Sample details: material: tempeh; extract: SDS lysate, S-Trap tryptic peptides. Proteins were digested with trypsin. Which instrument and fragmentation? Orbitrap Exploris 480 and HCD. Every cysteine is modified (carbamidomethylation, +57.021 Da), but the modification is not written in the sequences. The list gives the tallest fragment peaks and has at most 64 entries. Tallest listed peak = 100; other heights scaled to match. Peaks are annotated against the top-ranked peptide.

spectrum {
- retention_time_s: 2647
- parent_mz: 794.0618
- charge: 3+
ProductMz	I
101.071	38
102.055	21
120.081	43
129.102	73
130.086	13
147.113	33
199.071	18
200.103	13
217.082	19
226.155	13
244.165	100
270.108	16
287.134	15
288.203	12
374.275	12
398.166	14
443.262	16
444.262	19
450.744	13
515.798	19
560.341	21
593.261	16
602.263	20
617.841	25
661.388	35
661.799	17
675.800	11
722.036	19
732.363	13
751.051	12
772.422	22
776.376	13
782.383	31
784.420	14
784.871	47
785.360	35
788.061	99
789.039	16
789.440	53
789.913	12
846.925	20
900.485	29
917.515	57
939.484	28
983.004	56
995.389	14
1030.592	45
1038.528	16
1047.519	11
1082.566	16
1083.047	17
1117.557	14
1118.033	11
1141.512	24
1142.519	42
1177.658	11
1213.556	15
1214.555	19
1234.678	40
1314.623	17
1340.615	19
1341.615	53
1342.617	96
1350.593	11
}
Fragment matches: 147.113: y1 +K, 374.275: y3 +KV, 560.341: y5 +GE, 661.388: y6 +T, 789.440: y7 +Q, 917.515: y8 +Q, 1030.592: y9 +L, 515.798: y9(2+), 1177.658: y10 +F, 1234.678: y11 +G, 617.841: y11(2+), 846.925: y15(2+), 939.484: y17(2+) +GK, 983.004: y18(2+) +S, 1082.566: y20(2+) +AQ, 722.036: y20(3+), 751.051: y21(3+) +S, 217.082: b2 +ES, 602.263: b12(2+), 1350.593: b13 +F, 675.800: b13(2+), 129.102: y1-H2O, 130.086: y1-NH3, 772.422: y7-NH3, 900.485: y8-NH3, 450.744: y8-NH3(2+), 1038.528: y19-NH3(2+), 199.071: b2-H2O, 270.108: b3-H2O, 398.166: b4-H2O, 593.261: b12-H2O(2+), 102.055: a1, 788.061: prec-H2O(3+), 200.103: int(AQ), 287.134: int(SAQ), 101.071: imm. Q, 120.081: imm. F
Putative IDs:
  ESAQSGKDNTQGFLQQTGEKVK | very high
Calculated monoisotopic mass: 2379.1666 Da | Matched intensity: 59% | Bond coverage: 14 of 21 | Measured neutral mass: 2379.164 Da | Stretches of unproven order: A3-Q4, G6-K7, D8-Q11, G18-E19, K20-V21